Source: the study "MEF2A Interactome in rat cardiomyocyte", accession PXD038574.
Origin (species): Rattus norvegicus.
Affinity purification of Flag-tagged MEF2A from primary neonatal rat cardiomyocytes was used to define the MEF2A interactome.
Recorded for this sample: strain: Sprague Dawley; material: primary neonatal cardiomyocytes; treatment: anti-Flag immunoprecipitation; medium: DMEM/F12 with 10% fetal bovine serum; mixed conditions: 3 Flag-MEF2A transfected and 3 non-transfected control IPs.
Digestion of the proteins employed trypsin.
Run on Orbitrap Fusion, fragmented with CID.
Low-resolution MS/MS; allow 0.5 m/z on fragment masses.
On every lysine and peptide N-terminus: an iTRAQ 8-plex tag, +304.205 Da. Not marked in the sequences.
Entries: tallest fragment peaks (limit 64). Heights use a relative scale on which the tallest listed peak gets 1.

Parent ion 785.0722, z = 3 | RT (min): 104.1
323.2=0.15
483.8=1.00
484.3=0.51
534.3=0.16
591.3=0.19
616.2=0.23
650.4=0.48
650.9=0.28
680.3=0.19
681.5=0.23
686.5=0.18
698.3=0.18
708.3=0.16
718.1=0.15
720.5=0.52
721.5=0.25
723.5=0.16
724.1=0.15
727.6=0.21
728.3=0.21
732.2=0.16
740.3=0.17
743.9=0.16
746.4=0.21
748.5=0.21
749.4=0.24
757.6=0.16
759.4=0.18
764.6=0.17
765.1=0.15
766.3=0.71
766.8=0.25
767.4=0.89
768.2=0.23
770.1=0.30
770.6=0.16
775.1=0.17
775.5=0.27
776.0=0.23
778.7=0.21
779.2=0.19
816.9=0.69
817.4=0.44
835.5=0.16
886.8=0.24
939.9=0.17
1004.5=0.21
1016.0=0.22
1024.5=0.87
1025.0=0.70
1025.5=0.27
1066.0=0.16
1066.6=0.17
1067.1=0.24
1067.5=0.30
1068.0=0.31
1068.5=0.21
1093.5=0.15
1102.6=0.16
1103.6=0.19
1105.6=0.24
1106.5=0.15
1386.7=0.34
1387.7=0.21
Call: unidentified
Observed mass: 2352.195 Da